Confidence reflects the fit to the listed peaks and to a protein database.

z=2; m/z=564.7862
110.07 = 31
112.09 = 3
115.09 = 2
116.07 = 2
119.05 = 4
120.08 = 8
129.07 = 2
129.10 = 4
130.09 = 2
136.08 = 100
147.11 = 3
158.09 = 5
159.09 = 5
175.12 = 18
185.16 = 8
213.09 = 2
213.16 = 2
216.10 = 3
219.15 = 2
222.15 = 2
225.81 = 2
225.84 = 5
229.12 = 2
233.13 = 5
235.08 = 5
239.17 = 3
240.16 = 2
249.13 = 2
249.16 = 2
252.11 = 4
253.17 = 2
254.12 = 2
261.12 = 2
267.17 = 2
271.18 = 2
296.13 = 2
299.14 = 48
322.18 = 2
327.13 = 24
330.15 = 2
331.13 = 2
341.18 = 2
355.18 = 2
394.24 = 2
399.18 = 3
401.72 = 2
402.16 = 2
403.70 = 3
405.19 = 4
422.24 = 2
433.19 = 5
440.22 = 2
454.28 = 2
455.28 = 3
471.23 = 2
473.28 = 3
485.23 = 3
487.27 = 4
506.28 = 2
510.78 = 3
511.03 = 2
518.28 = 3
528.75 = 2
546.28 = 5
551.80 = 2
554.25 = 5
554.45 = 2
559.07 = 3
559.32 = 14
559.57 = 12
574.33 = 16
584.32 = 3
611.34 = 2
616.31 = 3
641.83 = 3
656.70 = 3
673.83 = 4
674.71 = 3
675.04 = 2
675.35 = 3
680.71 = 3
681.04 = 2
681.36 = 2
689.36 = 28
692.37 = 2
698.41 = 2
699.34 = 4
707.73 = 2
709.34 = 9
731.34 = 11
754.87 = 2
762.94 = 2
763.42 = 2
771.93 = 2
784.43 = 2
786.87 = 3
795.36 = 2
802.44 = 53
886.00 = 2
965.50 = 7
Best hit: YYIDTNALR 99%
Molecular formula: C51H77N13O16; Monoisotopic mass: 1127.5611 Da; Precursor error: -2.9 ppm; Share of listed intensity explained: 53%; Cleavages seen: 6 of 8; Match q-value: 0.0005; From protein: Actin-like protein 6A (ACTL6A, O96019); Residues: 68-76; Specificity: one end was not made by the enzyme; Order taken from the database: N6-L8
Ions assigned: 136.08: Y immonium | 802.44: y7 | 299.14: a2 | 689.36: y6 | 327.13: b2 | 175.12: y1 | 574.33: y5 | 965.50: y8 | 158.09: y1-NH3 | 112.09: R-NH3 immonium | 216.10: int. TN | 473.28: y4 | 440.22: b3 | 784.43: y7-H2O | 401.72: y7++ | 229.12: int. ID | 331.13: int. DTN | 271.18: y2-NH3 | 402.16: int. DTNA

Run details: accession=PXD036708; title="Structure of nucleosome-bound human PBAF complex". Source organism: Homo sapiens. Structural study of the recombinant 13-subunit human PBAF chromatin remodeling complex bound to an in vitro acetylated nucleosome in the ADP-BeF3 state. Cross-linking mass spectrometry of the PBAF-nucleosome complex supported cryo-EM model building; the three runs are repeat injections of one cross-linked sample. Experimental condition: strain: Expi293F; material: purified recombinant PBAF complex bound to acetylated nucleosome; treatment: DSS cross-linking with ADP-BeF3. Proteins were digested with trypsin. The measurements used Q Exactive as the mass spectrometer and HCD for fragmentation.